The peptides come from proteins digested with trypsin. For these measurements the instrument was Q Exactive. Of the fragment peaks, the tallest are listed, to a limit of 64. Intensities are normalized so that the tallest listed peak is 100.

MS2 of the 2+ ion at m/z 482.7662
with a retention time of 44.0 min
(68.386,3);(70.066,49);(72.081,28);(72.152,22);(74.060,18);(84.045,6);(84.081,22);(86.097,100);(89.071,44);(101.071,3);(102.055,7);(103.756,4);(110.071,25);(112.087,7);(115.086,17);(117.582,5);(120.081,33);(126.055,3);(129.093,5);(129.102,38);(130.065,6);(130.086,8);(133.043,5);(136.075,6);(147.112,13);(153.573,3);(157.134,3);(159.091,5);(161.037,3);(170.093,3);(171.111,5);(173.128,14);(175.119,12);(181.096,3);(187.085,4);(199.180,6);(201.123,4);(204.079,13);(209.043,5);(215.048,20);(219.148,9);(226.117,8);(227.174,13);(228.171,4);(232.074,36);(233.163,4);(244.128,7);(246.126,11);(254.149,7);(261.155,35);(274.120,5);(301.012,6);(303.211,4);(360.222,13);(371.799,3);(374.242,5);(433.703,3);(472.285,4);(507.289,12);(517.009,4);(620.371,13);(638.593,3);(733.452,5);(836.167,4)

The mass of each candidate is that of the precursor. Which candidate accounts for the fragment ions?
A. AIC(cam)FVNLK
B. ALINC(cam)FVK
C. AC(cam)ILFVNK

C, AC(cam)ILFVNK. b and y ion matches: 3 for A, 1 for B and 8 for C.

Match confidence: very high
Interpreted peaks: imm V (72.081); imm K-NH3 (84.081); imm L/I (86.097); imm F (120.081); y1-H2O (129.102); y1-NH3 (130.086); imm C(cam) (133.043); y1 (147.112); int(IL-CO) (199.180); a2 (204.079); int(IL) (227.174); b2 (232.074); y2-NH3 (244.128); int(C(cam)I-CO) (246.126); y4^2+ (254.149); y2 (261.155); int(C(cam)I) (274.120); y3 (360.222); int(ILF) (374.242); y4 (507.289); y5 (620.371); y6 (733.452)